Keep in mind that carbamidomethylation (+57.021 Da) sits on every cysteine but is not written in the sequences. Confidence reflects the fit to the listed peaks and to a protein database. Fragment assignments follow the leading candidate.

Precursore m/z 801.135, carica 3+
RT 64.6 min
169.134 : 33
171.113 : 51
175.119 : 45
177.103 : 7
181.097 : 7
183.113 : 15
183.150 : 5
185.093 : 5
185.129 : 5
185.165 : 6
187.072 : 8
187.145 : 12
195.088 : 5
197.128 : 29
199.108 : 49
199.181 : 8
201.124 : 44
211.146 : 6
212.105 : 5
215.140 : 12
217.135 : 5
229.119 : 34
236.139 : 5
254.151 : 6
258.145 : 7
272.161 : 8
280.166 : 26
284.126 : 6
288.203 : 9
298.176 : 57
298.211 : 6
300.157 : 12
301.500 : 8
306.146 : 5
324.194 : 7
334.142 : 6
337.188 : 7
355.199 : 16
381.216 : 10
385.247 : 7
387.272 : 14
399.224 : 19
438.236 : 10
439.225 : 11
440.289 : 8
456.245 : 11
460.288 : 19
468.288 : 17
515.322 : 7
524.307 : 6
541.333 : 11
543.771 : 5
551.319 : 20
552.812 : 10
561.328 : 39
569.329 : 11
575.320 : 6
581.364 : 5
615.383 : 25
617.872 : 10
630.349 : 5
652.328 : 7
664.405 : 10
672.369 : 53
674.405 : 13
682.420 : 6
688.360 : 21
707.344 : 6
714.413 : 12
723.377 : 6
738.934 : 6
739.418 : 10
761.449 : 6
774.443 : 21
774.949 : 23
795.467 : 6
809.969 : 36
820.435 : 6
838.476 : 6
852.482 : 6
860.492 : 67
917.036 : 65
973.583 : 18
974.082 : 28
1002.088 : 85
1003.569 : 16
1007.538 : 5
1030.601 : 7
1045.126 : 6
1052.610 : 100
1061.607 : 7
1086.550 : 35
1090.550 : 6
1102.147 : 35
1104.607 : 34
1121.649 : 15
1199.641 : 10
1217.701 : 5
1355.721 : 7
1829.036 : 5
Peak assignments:
PV-CO internal 169.134
a2 171.113
y1 175.119
b2-H2O 181.097
VT-H2O internal 183.113
LP-CO internal 183.150
LT-CO internal 187.145
PV internal 197.128
b2 199.108
VT internal 201.124
LP internal 211.146
LT internal 215.140
TGL-H2O internal 254.151
VTG internal 258.145
TGL internal 272.161
b3-H2O 280.166
b3 298.176
PVTG internal 355.199
b4-H2O 381.216
TGLL internal 385.247
y3 387.272
b4 399.224
b5-H2O 438.236
b5 456.245
a6 541.333
b6-H2O 551.319
y10-NH3 2+ 552.812
y10 2+ 561.328
b6 569.329
PVTGLL internal 581.364
y11 2+ 617.872
b7-H2O 664.405
y12 2+ 674.405
b7 682.420
y6 714.413
y13 2+ 738.934
y14 2+ 774.443
y14 2+ M+1 774.949
parent-NH3 3+ 795.467
y15 2+ 809.969
y16 2+ 860.492
y17 2+ 917.036
y18 2+ 973.583
y18 2+ M+1 974.082
y19 2+ 1002.088
y20 2+ 1052.610
y21 2+ 1102.147
y10-NH3 1104.607
y10 1121.649
y11-NH3 1217.701
Suggested sequence: TPVTGLLTAAELLPPGRPTELVR (99%)
PTMs: none | Molecular formula: C108H185N29O32 | Calculated mass: 2400.3740 Da | Share of listed intensity explained: 71% | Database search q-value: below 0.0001 | Protein match: histidine kinase (OGH68_20600, A0ABY6I9U9) | Protein positions: 230-252 | Organism: Streptomyces peucetius | Stretches of unproven order: T1-P2, P14-R17, P18-E20, L21-V22
Probably co-isolated: EVLDAAAGLEGHIFNLGHGVLPTTDPDALTR (4+, m/z 800.67): b2 229.119, y4 460.288, y5 575.320, y6 672.369, y10 1086.550, y13 1355.721

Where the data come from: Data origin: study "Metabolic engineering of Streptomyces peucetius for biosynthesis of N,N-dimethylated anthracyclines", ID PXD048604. Source organism: Streptomyces peucetius subsp. caesius. Proteolytic enzyme: trypsin. Measured on Q Exactive HF (HCD).